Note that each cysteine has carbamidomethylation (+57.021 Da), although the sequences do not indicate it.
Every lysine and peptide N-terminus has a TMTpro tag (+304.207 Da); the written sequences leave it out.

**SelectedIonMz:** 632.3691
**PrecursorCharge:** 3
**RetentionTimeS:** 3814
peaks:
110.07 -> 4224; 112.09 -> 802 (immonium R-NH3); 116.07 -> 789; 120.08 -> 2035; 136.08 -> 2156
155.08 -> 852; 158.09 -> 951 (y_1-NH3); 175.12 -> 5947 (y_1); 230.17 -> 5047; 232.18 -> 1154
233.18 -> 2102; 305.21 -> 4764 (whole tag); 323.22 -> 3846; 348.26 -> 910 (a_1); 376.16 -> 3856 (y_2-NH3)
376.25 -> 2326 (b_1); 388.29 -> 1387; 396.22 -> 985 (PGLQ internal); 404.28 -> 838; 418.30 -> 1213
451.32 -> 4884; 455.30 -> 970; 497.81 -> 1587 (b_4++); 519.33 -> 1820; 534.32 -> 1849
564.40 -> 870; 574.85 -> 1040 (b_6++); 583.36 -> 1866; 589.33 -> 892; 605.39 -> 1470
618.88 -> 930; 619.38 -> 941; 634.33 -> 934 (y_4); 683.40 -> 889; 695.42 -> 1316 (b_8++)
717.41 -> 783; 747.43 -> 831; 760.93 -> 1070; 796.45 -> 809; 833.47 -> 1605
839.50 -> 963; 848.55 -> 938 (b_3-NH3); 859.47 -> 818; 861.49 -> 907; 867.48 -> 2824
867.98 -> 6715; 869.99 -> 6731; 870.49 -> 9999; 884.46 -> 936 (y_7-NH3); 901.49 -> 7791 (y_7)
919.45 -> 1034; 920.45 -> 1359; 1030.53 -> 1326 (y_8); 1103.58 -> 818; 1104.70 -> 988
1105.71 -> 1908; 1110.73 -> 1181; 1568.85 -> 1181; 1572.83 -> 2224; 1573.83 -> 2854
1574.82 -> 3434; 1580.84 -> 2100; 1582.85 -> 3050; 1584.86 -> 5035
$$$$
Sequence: AGKEPGLQIW(+31.99)R
Certainty: 0.90
Could also be: -
Calculated mass: 1894.0922 Da; Precursor mass error: -3.5 ppm; Matched intensity: 26%; Neutral mass: 1894.085 Da; Order not shown by the fragments: G2-K3, P5-G6, I9-W10

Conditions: Origin (species): Homo sapiens. Cleavage enzyme: trypsin. Peptides were fragmented with HCD and the spectra were recorded on Orbitrap Exploris 480.